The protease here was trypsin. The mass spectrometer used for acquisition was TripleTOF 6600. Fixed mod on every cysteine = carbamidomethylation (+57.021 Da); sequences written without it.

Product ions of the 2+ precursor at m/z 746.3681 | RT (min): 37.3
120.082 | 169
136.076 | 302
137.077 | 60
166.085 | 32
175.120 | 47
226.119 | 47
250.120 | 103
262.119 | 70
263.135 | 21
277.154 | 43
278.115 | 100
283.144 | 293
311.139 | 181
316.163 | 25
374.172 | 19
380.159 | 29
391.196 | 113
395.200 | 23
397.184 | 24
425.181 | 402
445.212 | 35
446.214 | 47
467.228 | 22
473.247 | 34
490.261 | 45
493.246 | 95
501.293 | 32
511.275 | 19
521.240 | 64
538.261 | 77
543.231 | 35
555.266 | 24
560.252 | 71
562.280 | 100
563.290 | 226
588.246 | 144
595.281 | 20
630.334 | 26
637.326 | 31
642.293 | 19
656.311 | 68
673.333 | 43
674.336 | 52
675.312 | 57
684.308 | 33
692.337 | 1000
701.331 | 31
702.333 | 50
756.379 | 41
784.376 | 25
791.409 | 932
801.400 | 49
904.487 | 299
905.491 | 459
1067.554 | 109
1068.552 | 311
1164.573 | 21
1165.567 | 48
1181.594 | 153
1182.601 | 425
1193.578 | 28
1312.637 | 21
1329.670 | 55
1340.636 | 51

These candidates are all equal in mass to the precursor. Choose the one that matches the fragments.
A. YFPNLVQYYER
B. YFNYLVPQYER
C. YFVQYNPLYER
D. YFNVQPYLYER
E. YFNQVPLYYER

The answer is B, YFNYLVPQYER. b and y ions matched in the spectrum: 4 for A, 12 for B, 7 for C, 6 for D and 6 for E.

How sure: high, 99%
Identified fragments: imm. F 120.082 | imm. Y 136.076 | y1 175.120 | internal PQ 226.119 | internal NY-28 250.120 | internal FN 262.119 | internal YL 277.154 | internal NY 278.115 | a2 283.144 | b2 311.139 | internal NYL 391.196 | a3 397.184 | b3 425.181 | y3 467.228 | a4 560.252 | b4 588.246 | y4 595.281 | a5 673.333 | y5-18 674.336 | y5-17 675.312 | b5-17 684.308 | y5 692.337 | b5 701.331 | y6 791.409 | y7 904.487 | y8 1067.554 | y9-17 1164.573 | y9 1181.594